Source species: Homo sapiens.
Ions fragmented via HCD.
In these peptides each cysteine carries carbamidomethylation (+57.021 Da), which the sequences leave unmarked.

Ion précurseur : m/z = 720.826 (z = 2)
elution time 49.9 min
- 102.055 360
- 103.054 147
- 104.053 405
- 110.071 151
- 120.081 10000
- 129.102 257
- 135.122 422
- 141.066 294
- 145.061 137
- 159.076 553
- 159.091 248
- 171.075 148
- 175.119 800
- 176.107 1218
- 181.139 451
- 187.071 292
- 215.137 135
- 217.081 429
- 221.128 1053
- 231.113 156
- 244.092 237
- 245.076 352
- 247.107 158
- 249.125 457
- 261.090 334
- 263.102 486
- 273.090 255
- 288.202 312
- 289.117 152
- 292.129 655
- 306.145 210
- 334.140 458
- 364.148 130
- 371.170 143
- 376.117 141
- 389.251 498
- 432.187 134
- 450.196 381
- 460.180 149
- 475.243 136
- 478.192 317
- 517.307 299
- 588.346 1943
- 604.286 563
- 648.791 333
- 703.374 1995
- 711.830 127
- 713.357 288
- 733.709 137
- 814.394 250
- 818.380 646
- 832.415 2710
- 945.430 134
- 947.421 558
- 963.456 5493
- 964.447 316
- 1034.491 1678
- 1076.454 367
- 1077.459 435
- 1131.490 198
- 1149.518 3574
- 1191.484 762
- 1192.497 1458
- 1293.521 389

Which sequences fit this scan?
{"SGFN[Deamidated]AMEDAQTLR": "very high, 99%"}

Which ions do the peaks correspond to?
imm. E = 102.055, imm. M = 104.053, imm. F = 120.081, b2 = 145.061, internal-N[Deamidated]A-CO = 159.076, y1 = 175.119, internal-N[Deamidated]A = 187.071, internal-TL = 215.137, internal-ED-CO = 217.081, internal-ED = 245.076, internal-ME = 261.090, internal-FN[Deamidated] = 263.102, y2 = 288.202, b3 = 292.129, internal-FN[Deamidated]A = 334.140, internal-MED = 376.117, y3 = 389.251, a5 = 450.196, b5-H2O = 460.180, b5 = 478.192, y4 = 517.307, y5 = 588.346, y11(2+) = 648.791, y6 = 703.374, y7 = 832.415, y8 = 963.456, y9 = 1034.491, y10 = 1149.518

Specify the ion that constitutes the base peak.
That's imm. F at m/z 120.081, in other words the immonium ion of phenylalanine.

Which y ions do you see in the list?
y1, y2, y3, y4, y5, y6, y7, y8, y9, y10 and y11.

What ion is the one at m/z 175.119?
m/z 175.119 = y1; the last residue (R), charge 1+.